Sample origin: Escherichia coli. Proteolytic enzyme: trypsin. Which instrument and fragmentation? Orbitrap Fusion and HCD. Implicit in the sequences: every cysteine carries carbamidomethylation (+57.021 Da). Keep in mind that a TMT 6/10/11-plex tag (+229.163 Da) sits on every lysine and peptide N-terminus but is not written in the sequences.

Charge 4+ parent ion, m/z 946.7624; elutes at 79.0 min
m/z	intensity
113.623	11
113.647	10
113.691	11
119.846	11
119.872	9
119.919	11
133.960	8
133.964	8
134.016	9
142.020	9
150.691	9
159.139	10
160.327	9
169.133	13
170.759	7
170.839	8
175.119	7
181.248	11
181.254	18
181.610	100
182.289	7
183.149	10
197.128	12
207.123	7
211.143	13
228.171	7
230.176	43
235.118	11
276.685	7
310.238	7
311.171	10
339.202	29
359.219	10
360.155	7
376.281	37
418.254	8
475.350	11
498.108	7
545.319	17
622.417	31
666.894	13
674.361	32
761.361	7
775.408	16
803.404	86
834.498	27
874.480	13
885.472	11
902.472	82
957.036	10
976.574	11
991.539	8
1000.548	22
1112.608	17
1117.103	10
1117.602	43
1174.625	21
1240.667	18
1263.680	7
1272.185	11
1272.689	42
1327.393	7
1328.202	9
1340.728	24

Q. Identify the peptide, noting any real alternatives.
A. ESVEEVPLQPVNPHSAN(+0.98)RPPVVSDAAPDFVK
Estimated confidence: fairly high, 85%
Not ruled out: something else - very low, 15%

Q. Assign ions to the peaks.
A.
- 359.219: b1
- 376.281: y1
- 418.254: a2
- 475.350: y2
- 545.319: b3
- 622.417: y3
- 674.361: b4
- 775.408: a5
- 803.404: b5
- 834.498: y5
- 874.480: a6
- 902.472: b6
- 957.036: y16 2+
- 976.574: y7
- 991.539: y17-H2O 2+
- 1000.548: y17 2+
- 1112.608: b8
- 1117.602: y19 2+
- 1174.625: y20 2+
- 1240.667: b9
- 1263.680: y22-H2O 2+
- 1272.689: y22 2+
- 1328.202: y23-NH3 2+

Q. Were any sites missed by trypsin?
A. Missed cleavages: none.